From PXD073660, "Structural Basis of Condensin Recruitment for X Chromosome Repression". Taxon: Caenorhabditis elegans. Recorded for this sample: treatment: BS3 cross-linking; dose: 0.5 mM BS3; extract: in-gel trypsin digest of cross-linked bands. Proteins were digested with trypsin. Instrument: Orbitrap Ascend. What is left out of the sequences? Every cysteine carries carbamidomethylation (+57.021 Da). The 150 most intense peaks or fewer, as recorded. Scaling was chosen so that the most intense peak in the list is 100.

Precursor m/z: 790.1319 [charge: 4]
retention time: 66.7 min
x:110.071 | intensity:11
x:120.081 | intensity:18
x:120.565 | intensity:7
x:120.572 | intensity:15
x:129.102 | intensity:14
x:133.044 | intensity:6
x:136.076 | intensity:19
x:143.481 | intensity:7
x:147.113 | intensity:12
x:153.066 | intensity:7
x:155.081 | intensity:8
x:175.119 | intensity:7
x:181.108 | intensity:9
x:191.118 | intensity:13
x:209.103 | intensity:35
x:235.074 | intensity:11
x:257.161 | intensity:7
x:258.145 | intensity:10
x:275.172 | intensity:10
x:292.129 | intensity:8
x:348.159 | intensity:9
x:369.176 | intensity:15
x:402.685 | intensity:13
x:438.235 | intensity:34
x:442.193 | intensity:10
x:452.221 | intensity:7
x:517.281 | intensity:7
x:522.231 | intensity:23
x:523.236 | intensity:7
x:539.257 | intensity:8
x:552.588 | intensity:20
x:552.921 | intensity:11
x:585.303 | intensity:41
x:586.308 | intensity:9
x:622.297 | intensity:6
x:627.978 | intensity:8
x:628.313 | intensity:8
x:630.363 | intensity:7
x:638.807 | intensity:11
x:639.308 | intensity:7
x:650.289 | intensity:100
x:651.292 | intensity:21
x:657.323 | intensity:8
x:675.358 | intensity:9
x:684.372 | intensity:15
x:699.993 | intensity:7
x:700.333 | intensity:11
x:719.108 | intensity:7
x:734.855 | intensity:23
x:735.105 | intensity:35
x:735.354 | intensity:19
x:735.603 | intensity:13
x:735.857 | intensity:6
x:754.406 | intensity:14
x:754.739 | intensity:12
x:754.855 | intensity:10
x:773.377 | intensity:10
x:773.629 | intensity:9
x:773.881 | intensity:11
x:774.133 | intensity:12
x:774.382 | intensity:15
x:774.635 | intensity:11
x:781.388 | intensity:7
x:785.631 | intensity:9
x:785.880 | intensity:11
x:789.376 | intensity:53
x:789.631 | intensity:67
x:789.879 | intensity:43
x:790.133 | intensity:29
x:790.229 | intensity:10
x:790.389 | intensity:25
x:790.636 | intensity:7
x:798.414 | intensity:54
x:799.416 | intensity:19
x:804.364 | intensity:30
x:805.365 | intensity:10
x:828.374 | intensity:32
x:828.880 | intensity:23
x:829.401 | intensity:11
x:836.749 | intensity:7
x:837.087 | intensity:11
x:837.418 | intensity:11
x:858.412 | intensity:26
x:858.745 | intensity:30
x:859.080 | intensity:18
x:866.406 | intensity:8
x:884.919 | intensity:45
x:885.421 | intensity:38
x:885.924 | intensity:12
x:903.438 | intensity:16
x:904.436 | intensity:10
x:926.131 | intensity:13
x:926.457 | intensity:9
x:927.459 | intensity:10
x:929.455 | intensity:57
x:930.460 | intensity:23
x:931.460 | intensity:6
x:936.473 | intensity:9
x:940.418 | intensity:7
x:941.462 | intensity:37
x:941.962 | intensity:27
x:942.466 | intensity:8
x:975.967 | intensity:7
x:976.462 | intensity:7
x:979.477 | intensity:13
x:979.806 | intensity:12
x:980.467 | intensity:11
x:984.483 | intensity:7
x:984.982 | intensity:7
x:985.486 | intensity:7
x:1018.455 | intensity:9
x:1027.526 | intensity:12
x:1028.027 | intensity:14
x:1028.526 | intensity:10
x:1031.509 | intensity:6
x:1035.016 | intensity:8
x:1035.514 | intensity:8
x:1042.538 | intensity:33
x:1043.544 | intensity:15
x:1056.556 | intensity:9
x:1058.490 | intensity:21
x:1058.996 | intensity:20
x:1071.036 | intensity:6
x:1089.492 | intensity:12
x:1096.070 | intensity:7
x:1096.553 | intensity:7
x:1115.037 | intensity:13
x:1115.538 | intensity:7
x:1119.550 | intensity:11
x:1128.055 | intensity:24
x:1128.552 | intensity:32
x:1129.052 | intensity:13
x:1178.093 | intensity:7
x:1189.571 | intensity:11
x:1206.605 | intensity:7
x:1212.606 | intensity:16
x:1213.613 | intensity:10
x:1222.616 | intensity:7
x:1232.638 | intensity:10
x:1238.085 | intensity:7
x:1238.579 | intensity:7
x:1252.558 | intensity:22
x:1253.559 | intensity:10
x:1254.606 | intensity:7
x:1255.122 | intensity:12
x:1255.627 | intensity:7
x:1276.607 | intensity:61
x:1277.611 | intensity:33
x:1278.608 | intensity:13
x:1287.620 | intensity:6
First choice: HAPTDQPGVDAYKQM[Oxidation]LISM[Oxidation]LMNVFYQK (prob. 99%)
Theoretical neutral mass: 3156.5082 Da | Precursor mass error: -3.1 ppm | Intensity explained: 69% | Bond coverage: 21 of 26 | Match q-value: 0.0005 | Species: Caenorhabditis elegans
Fragment matches:
imm(H): 110.071
imm(F): 120.081
y1-18: 129.102
imm(Y): 136.076
y1: 147.113
internal PG: 155.081
a2: 181.108
b2: 209.103
internal SM[Oxidation]: 235.074
y2-18: 257.161
y2-17: 258.145
y2: 275.172
internal YQ: 292.129
internal ISM[Oxidation]: 348.159
internal PGVD: 369.176
b8^2: 402.685
y3: 438.235
internal PTDQ: 442.193
b9^2: 452.221
internal KQM[Oxidation]L: 517.281
b5: 522.231
b5 iso1: 523.236
b15^3: 552.588
b15^3 iso1: 552.921
y4: 585.303
y4 iso1: 586.308
a6: 622.297
b17^3: 627.978
b17^3 iso1: 628.313
y10^2: 638.807
y10^2 iso1: 639.308
b6: 650.289
b6 iso1: 651.292
y5: 684.372
b14^2: 754.855
parent-64^4: 774.133
parent-64^4 iso1: 774.382
parent-64^4 iso2: 774.635
y6-17: 781.388
parent-18^4: 785.631
parent-17^4: 785.880
parent^4: 790.133
parent^4 iso1: 790.389
parent^4 iso2: 790.636
y6: 798.414
y6 iso1: 799.416
b8: 804.364
b8 iso1: 805.365
b15^2: 828.374
b15^2 iso1: 828.880
y21^3: 836.749
y21^3 iso1: 837.087
y21^3 iso2: 837.418
b23^3: 858.412
b23^3 iso1: 858.745
b23^3 iso2: 859.080
b16^2: 884.919
b16^2 iso1: 885.421
b16^2 iso2: 885.924
b9: 903.438
b9 iso1: 904.436
y7: 929.455
y7 iso1: 930.460
y7 iso2: 931.460
b17^2: 941.462
b17^2 iso1: 941.962
b17^2 iso2: 942.466
b18-18^2: 975.967
b18-18^2 iso1: 976.462
b10: 1018.455
y16^2: 1035.016
y16^2 iso1: 1035.514
y8: 1042.538
y8 iso1: 1043.544
b19^2: 1058.490
b19^2 iso1: 1058.996
b11: 1089.492
b20^2: 1115.037
b20^2 iso1: 1115.538
y18^2: 1128.055
y18^2 iso1: 1128.552
y18^2 iso2: 1129.052
y9: 1189.571
y10-64: 1212.606
y10-64 iso1: 1213.613
b12: 1252.558
b12 iso1: 1253.559
y10: 1276.607
y10 iso1: 1277.611
y10 iso2: 1278.608